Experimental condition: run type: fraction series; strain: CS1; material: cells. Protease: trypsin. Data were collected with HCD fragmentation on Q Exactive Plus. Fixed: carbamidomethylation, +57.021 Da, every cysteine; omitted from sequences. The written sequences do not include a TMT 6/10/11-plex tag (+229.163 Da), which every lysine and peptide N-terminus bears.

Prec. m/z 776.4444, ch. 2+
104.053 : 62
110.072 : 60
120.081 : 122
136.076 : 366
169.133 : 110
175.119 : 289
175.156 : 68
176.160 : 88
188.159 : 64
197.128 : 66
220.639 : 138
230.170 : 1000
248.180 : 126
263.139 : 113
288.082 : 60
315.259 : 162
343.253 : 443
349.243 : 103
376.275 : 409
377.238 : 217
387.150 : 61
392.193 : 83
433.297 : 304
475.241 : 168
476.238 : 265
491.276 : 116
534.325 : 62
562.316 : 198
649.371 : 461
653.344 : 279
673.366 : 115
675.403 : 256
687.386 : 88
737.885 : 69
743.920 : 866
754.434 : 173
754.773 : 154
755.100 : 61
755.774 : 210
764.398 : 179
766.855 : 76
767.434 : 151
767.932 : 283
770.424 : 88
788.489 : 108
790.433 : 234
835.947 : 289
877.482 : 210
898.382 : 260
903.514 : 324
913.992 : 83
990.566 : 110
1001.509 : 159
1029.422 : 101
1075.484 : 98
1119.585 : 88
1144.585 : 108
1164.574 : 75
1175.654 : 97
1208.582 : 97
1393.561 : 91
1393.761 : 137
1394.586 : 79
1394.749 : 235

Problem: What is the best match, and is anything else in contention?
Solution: {"FNAILDSEGK": "secure, 99%"}

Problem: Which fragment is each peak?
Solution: {"tag ion": 230.170, "y(4)": 649.371, "y(1)": 376.275, "b(6)": 903.514, "y(2)": 433.297, "prec-NH3++": 767.932, "b(4)": 675.403, "b(1)": 377.238, "y(6)": 877.482, "b(3)": 562.316, "y(5)": 764.398, "prec-H2O++": 767.434, "immonium F": 120.081, "b(2)": 491.276, "y(7)": 990.566, "b(5)": 788.489, "a(1)": 349.243, "y(9)": 1175.654, "b(8)": 1119.585, "a(3)": 534.325}
Likely also present: MDSYGDMIFSR, charge 2, m/z 775.86; its peaks: y(1) 175.119, b(2) 476.238, y(5) 653.344, b(6) 898.382, b(7) 1029.422, y(9) 1075.484